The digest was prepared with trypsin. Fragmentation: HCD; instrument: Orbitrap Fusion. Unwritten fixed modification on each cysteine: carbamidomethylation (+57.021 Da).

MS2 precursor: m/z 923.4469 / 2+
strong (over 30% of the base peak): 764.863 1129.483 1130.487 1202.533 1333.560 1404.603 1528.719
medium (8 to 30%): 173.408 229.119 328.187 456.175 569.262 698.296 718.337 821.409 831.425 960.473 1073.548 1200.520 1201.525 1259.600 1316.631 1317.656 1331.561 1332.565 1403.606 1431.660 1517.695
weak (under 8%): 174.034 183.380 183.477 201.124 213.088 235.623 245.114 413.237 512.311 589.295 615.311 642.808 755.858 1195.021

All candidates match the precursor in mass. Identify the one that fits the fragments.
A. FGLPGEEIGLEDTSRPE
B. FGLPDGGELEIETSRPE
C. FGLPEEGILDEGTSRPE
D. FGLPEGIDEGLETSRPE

The answer is B, FGLPDGGELEIETSRPE.

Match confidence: almost certain, 99%
Peak assignments: internal PD 213.088, y2 245.114, internal PDGGE 456.175, internal PDGGEL 569.262, y5 589.295, y6 718.337, y14-H2O 2+ 755.858, y14 2+ 764.863, y15 2+ 821.409, y7 831.425, y8 960.473, y9 1073.548, y11 1259.600, y12 1316.631, y13 1431.660, y14 1528.719